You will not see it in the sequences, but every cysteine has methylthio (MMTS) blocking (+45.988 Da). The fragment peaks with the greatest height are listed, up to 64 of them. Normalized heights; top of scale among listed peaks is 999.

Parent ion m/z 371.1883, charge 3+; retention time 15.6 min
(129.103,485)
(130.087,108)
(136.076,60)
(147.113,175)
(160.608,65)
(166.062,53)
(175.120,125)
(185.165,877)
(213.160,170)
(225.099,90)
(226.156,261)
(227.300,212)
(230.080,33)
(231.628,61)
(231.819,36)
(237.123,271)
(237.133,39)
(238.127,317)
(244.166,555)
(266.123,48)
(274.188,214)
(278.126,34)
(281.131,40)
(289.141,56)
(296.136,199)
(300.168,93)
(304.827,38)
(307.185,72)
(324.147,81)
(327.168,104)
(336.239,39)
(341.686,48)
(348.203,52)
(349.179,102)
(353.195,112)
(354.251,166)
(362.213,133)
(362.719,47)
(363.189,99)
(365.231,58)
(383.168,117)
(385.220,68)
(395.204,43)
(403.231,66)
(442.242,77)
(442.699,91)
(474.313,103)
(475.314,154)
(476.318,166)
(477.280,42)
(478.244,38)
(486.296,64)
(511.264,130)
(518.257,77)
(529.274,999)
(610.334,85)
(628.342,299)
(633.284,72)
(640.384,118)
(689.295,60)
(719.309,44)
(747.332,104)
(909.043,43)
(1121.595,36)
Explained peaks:
mz,ion
175.120,y_1
274.188,y_2
403.231,y_3
518.257,y_4
633.284,y_5
747.332,y_6
442.699,y_7^2+
365.231,b_3
385.220,y_3-H2O
348.203,b_3-NH3
231.628,b_4-NH3^2+
289.141,b_5-NH3^2+
Top candidate: KVHNDDEVR
Certainty: 0.90
Modified residues: none | Theoretical neutral mass: 1110.5418 Da | Backbone bonds with an ion: 7 of 8

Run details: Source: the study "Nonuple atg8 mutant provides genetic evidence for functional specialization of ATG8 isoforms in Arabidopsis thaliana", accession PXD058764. The sample was obtained from Arabidopsis thaliana. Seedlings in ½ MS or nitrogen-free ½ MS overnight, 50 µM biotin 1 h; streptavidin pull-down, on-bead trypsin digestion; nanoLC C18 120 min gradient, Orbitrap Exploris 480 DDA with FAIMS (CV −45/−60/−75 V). Recorded for this sample: strain: Col-0; material: seedlings, 7-day-old; extract: streptavidin pull-down of biotinylated proteins, on-bead trypsin digest. The protease used was trypsin. These are HCD spectra acquired on Orbitrap Exploris 480.